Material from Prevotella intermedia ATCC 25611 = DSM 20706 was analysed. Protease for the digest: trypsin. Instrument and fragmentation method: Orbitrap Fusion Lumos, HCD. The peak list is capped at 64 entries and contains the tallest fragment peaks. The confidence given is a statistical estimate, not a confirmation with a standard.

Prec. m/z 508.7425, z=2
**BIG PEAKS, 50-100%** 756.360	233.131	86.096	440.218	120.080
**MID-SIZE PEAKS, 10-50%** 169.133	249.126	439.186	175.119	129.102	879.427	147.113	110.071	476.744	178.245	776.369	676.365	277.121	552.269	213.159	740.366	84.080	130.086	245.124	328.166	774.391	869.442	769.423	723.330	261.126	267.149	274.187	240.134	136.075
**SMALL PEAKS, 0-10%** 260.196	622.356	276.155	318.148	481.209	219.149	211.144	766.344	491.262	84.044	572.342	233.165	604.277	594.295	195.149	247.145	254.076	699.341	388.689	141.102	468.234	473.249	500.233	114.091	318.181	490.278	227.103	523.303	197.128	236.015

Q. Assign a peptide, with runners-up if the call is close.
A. M[+15.9949]LGYLM[+15.9949]EK 99%

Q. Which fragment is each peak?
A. 756.360 y6 | 233.131 a2 | 86.096 imm. L/I | 129.102 y1-H2O | 147.113 y1 | 476.744 parent-CH4SO(2+) | 84.080 imm. K-NH3 | 130.086 y1-NH3 | 869.442 y7 | 261.126 b2 | 136.075 imm. Y | 276.155 y2 | 318.148 b3 | 481.209 b4 | 84.044 imm. E-H2O | 594.295 b5 | 699.341 y5 | 500.233 parent-NH3(2+) | 197.128 b2-CH4SO